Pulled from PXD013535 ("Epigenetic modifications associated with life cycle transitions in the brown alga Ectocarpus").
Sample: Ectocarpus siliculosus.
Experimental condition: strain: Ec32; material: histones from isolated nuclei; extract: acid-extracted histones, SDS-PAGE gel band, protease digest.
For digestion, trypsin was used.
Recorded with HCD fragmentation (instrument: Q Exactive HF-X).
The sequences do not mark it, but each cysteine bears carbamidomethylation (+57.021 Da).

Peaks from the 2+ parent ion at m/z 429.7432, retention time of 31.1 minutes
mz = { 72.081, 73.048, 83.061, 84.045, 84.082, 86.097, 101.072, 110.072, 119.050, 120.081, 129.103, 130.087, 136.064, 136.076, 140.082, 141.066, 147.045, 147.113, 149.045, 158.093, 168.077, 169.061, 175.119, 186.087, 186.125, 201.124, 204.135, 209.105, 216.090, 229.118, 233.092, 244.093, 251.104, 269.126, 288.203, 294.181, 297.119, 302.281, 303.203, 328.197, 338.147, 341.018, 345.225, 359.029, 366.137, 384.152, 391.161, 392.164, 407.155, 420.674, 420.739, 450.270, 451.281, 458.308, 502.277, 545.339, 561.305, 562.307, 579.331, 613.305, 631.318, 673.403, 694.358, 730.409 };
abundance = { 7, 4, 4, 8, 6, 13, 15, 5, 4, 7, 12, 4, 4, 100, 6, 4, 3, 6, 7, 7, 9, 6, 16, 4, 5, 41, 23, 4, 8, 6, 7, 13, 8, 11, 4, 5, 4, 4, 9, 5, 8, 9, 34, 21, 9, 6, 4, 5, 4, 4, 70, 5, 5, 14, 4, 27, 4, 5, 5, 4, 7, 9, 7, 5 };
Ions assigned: 175.119: y1, 288.203: y2, 345.225: y3, 458.308: y4, 545.339: y5, 673.403: y7, 186.087: b2, 328.197: y3-NH3, 168.077: b2-H2O, 169.061: b2-NH3, 297.119: b4-NH3, 384.152: b5-NH3, 101.072: a1, 158.093: a2, 420.739: parent-H2O²⁺, 84.045: immonium Q-NH3, 86.097: immonium L/I
Candidates: {"QGGASLGLR": "99%"}
Monoisotopic mass: 857.4719 Da
Matched intensity: 36%
Bonds covered: 6 of 8
Taxon: Ectocarpus siliculosus